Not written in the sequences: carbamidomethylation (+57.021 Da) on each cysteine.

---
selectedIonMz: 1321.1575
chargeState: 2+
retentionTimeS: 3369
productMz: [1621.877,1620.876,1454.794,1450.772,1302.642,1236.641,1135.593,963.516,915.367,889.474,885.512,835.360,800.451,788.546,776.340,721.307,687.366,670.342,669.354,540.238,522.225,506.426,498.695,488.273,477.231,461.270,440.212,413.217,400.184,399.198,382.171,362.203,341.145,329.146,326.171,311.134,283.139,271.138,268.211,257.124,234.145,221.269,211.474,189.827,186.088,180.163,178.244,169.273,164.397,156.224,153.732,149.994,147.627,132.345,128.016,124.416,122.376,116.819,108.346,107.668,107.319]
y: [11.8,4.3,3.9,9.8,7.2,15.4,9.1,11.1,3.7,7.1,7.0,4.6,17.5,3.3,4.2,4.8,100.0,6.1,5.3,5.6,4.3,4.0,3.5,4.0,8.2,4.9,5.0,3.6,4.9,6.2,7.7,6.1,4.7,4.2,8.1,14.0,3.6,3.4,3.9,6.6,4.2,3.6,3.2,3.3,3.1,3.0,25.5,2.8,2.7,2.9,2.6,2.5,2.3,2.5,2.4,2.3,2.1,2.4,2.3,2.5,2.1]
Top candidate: EAQAGTYNWGITITTAYLPLDNTK
Chance of being right: 0.99
Modifications: none | Explained intensity: 59% | Bonds covered: 13 of 23
Matched peaks: [(687.366, "y6"), (800.451, "y7"), (1236.641, "y11"), (311.134, "b3-H2O"), (963.516, "y8"), (1450.772, "y13"), (1135.593, "y10"), (477.231, "y4"), (326.171, "internal PLD"), (382.171, "b4-H2O"), (362.203, "y3"), (670.342, "y6-NH3"), (540.238, "b6-H2O"), (669.354, "y6-H2O"), (440.212, "internal PLDN"), (400.184, "b4"), (721.307, "b7"), (835.360, "b8"), (1620.876, "y15"), (329.146, "b3"), (271.138, "internal AQA")]
Likely also present: ANAAALQGSLDQSLNNANSNNINISK [z=2] - b2 186.088, y2 234.145, b3 257.124, b5 399.198, y4 461.270, y8 889.474, y12 1302.642

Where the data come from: The sample was obtained from Prevotella intermedia ATCC 25611 = DSM 20706. Conditions of this sample: strain: ATCC 25611. Cleaved with trypsin. Spectrometer: Orbitrap Fusion Lumos.